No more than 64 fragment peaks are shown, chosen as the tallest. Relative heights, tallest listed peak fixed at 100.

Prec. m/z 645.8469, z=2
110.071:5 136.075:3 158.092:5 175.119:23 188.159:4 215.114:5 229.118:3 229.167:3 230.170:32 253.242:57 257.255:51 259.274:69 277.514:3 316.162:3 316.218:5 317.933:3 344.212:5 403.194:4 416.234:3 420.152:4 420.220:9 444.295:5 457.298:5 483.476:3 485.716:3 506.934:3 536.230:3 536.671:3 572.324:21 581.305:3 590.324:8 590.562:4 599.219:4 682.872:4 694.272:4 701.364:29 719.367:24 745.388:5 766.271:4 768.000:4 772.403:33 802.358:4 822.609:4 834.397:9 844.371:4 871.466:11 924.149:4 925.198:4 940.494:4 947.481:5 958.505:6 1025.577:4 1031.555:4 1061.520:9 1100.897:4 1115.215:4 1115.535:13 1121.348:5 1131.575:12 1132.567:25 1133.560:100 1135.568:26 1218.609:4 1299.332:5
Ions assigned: {"y1": 175.119, "y4": 420.220, "y6": 590.324, "y7": 719.367, "y8": 834.397, "y9": 947.481, "b1": 344.212, "b2": 457.298, "b3": 572.324, "b4": 701.364, "b5": 772.403, "b6": 871.466, "b7": 958.505, "y1-17": 158.092, "y2-17": 215.114, "y3-17": 316.162, "y4-17": 403.194, "b7-18": 940.494, "a1": 316.218, "intact tag": 230.170}
Sequence: (tmt)-NLDEAVSTGR (prob. 0.99)
Elemental formula: C50[13C]4H92N15[15N]O20 | Mass error: +1.1 ppm | Intensity explained: 33% | Backbone bonds with an ion: 8 of 9 | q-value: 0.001 | Residues whose order the peaks leave open: T8-G9

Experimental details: Species: Mytilus galloprovincialis. Sample details: run type: fraction series; material: gills; mixed conditions: control, solvent control (acetone) and TDCPP 10 µg/L at 7 and 28 days; extract: high pH reversed-phase peptide fraction; fraction: fraction 2. Proteins were subjected to digestion with trypsin. Instrument of acquisition: LTQ Orbitrap Elite.